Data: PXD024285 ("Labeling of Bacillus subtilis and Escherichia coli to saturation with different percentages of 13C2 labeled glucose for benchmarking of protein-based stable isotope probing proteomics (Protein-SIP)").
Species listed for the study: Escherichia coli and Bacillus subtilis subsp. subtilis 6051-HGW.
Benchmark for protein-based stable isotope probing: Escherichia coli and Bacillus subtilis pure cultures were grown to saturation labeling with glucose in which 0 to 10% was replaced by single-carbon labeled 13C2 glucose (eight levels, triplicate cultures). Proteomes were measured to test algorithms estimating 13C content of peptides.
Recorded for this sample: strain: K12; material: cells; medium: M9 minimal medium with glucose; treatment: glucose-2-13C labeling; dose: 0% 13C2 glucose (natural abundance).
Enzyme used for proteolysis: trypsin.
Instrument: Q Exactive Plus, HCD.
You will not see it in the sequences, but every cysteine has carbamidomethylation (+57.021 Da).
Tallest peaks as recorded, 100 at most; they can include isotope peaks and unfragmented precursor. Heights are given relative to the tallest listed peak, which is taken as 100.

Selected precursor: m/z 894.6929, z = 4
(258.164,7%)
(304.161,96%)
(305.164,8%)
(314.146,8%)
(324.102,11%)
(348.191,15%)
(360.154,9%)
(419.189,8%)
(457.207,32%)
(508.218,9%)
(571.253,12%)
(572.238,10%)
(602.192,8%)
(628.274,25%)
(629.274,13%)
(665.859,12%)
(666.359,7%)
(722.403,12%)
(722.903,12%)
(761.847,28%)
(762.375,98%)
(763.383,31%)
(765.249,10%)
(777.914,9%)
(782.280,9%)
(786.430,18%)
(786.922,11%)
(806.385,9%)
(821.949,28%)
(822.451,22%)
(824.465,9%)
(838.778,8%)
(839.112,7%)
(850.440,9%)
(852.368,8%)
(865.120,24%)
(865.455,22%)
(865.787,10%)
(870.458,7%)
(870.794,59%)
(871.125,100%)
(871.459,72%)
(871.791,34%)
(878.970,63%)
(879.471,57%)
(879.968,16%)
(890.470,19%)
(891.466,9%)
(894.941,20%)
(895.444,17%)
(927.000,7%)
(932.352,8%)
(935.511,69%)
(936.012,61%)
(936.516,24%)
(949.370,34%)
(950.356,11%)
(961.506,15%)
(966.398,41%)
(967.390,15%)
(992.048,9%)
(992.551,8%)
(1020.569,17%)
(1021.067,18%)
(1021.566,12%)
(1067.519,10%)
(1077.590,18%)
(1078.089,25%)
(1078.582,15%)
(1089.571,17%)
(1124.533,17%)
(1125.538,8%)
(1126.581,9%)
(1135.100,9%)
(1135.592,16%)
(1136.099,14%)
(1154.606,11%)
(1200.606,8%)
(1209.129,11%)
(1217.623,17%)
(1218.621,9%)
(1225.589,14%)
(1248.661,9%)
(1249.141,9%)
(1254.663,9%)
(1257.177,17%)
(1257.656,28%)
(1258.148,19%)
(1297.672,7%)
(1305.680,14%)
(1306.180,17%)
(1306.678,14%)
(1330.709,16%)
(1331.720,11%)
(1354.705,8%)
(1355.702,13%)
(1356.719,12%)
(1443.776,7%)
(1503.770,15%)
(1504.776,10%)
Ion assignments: 304.16 y2, 305.16 y2 isotope, 314.15 int. NAQ, 324.10 int. YC, 348.19 b3, 360.15 int. PFD, 419.19 y3, 457.21 int. PPFD, 508.22 b4, 571.25 int. PPFDN, 628.27 int. PPFDNG, 629.27 int. PPFDNG isotope, 665.86 y11^2+, 666.36 y11^2+ isotope, 722.40 y12^2+, 722.90 y12^2+ isotope, 762.38 y6, 763.38 y6 isotope, 777.91 y13-NH3^2+, 786.43 y13^2+, 821.95 y14^2+, 822.45 y14^2+ isotope, 852.37 b7, 870.46 y15-NH3^2+, 870.79 y23^3+, 871.13 y23^3+ isotope, 871.46 y23^3+ 2nd isotope, 871.79 y23^3+ 3rd isotope, 878.97 y15^2+, 879.47 y15^2+ isotope, 879.97 y15^2+ 2nd isotope, 890.47 y7, 891.47 y7 isotope, 927.00 y16-NH3^2+, 935.51 y16^2+, 936.01 y16^2+ isotope, 936.52 y16^2+ 2nd isotope, 949.37 b8-NH3, 961.51 y8, 966.40 b8, 992.05 y17^2+, 992.55 y17^2+ isotope, 1020.57 y18^2+, 1021.07 y18^2+ isotope, 1021.57 y18^2+ 2nd isotope, 1077.59 y19^2+, 1078.09 y19^2+ isotope, 1078.58 y19^2+ 2nd isotope, 1089.57 y9, 1126.58 y20-NH3^2+, 1135.10 y20^2+, 1135.59 y20^2+ isotope, 1136.10 y20^2+ 2nd isotope, 1200.61 y10-NH3, 1217.62 y10, 1218.62 y10 isotope, 1248.66 y22-NH3^2+, 1257.18 y22^2+, 1305.68 y23^2+, 1306.18 y23^2+ isotope, 1306.68 y23^2+ 2nd isotope, 1330.71 y11, 1331.72 y11 isotope, 1443.78 y12
Peptide: ALYCTENNPPFDNGLLNAQLLQQAKPFVDER, probability 99%
PTMs: only the fixed ones; Error: -2.5 ppm; Share of listed intensity explained: 77%; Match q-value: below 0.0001; Species: Escherichia coli